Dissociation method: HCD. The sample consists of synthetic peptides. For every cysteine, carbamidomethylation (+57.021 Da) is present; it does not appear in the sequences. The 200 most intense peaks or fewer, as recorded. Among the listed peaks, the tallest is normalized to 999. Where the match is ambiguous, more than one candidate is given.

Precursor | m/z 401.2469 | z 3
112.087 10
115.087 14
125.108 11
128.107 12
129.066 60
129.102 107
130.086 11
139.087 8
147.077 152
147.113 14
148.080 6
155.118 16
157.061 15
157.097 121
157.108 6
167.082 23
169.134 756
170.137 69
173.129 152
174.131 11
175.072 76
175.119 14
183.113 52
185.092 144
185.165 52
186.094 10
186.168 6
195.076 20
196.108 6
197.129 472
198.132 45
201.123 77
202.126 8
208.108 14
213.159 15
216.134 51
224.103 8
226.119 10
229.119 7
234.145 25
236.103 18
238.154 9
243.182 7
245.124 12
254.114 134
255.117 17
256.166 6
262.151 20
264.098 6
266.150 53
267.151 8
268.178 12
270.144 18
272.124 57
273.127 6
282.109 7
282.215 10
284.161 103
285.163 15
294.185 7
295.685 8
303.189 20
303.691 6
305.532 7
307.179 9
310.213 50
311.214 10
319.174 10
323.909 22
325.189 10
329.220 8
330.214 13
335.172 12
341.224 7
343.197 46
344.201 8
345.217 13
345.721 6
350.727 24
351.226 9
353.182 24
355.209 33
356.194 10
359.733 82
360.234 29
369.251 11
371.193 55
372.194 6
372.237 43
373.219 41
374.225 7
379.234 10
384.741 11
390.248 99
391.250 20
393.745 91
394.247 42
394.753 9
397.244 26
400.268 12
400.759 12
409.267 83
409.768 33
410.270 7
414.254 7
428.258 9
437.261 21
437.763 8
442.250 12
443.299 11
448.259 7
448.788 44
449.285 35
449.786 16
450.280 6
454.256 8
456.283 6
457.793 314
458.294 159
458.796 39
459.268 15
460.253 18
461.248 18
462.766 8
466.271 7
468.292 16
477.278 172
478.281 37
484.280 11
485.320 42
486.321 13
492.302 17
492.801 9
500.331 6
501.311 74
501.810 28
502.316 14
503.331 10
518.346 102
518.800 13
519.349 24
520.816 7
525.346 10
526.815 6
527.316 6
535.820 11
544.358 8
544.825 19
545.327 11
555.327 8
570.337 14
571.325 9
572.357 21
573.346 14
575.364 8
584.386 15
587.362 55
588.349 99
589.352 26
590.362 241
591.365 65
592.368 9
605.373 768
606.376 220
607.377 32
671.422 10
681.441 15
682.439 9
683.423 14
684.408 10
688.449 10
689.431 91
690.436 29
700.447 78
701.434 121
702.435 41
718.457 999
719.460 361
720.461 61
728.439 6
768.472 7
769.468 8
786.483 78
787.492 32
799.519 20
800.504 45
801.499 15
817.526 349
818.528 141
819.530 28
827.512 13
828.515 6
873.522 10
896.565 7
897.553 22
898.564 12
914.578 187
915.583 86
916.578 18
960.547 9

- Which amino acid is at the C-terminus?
  Lysine, i.e. K.

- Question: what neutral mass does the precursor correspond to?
  Evaluating 3 × (m/z − 1.00728) gives 1200.719 Da.

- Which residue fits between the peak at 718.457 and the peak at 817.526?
  A residue mass of 99.068, that of valine (V), matches the observed gap of 99.069.

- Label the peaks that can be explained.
  112.09,imm. R-NH3
129.10,y1-H2O
130.09,y1-NH3
147.08,SS-CO internal
147.11,y1
148.08,SS-CO internal M+1
157.06,SS-H2O internal
157.10,SP-CO internal
167.08,SP-H2O internal
169.13,PV-CO internal
170.14,PV-CO internal M+1
173.13,a2
174.13,a2 M+1
175.07,SS internal
183.11,b2-H2O
185.09,SP internal
185.17,VI-CO internal
186.09,SP internal M+1
186.17,VI-CO internal M+1
197.13,PV internal
198.13,PV internal M+1
201.12,b2
202.13,b2 M+1
213.16,VI internal
216.13,y2-H2O
234.15,y2
254.11,SSP-H2O internal
255.12,SSP-H2O internal M+1
266.15,SPV-H2O internal
267.15,SPV-H2O internal M+1
270.14,b3-H2O
272.12,SSP internal
273.13,SSP internal M+1
284.16,SPV internal
285.16,SPV internal M+1
294.19,y5-H2O²⁺
303.19,y5²⁺
303.69,y5²⁺ M+1
305.53,y8³⁺
310.21,PVI internal
311.21,PVI internal M+1
329.22,ISK internal
350.73,y6-H2O²⁺
351.23,y6-H2O²⁺ M+1
359.73,y6²⁺
360.23,y6²⁺ M+1
371.19,SSPV internal
372.19,SSPV internal M+1
372.24,y3-H2O
373.22,y3-NH3
374.23,y3-NH3 M+1
390.25,y3
391.25,y3 M+1
397.24,SPVI internal
409.27,y7²⁺
409.77,y7²⁺ M+1
410.27,y7²⁺ M+2
448.79,y8-H2O²⁺
456.28,a5
457.79,y8²⁺
458.29,y8²⁺ M+1
458.80,y8²⁺ M+2
459.27,SKRS internal
466.27,b5-H2O
484.28,b5
485.32,ISKR internal
486.32,ISKR internal M+1
492.30,y9-H2O²⁺
492.80,y9-H2O²⁺ M+1
500.33,y4-H2O
501.31,y9²⁺
501.81,y9²⁺ M+1
502.32,y9²⁺ M+2
518.35,y4
519.35,y4 M+1
535.82,y10-H2O²⁺
544.83,y10²⁺
545.33,y10²⁺ M+1
587.36,y5-H2O
588.35,y5-NH3
589.35,y5-NH3 M+1
605.37,y5
606.38,y5 M+1
607.38,y5 M+2
681.44,PVISKR internal
682.44,PVISKR internal M+1
700.45,y6-H2O
701.43,y6-NH3
702.44,y6-NH3 M+1
718.46,y6
719.46,y6 M+1
720.46,y6 M+2
799.52,y7-H2O
800.50,y7-NH3
817.53,y7
818.53,y7 M+1
819.53,y7 M+2
896.57,y8-H2O
897.55,y8-NH3
898.56,y8-NH3 M+1
914.58,y8
915.58,y8 M+1
916.58,y8 M+2

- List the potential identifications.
  1) ISSPVISKRSK, 0.99